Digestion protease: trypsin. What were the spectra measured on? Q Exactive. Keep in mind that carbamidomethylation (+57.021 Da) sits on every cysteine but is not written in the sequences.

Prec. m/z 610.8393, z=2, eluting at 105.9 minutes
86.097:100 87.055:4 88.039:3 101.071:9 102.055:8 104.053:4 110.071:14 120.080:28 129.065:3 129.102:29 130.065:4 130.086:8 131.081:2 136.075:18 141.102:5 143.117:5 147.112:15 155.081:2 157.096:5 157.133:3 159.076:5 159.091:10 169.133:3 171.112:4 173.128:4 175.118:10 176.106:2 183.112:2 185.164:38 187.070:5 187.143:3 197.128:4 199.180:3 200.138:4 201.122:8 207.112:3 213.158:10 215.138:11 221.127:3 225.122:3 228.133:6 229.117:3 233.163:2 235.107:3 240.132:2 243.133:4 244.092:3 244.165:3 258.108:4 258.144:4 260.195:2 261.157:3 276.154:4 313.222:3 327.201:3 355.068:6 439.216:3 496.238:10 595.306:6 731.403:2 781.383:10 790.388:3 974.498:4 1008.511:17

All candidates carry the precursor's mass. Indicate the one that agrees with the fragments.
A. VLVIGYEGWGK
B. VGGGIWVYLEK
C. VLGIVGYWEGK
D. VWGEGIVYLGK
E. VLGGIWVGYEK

Candidate E.

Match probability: 99%
Assignments: 86.10 -> Imm-L/I | 102.06 -> Imm-E | 129.10 -> y1-H2O | 130.09 -> y1-NH3 | 136.08 -> Imm-Y | 143.12 -> int LG-CO | 147.11 -> y1 | 157.10 -> int VG | 159.09 -> Imm-W | 171.11 -> int LG | 185.16 -> a2 | 213.16 -> b2 | 228.13 -> int LGG | 258.14 -> y2-H2O | 276.15 -> y2 | 327.20 -> b4 | 439.22 -> y3 | 496.24 -> y4 | 595.31 -> y5 | 781.38 -> y6 | 1008.51 -> y9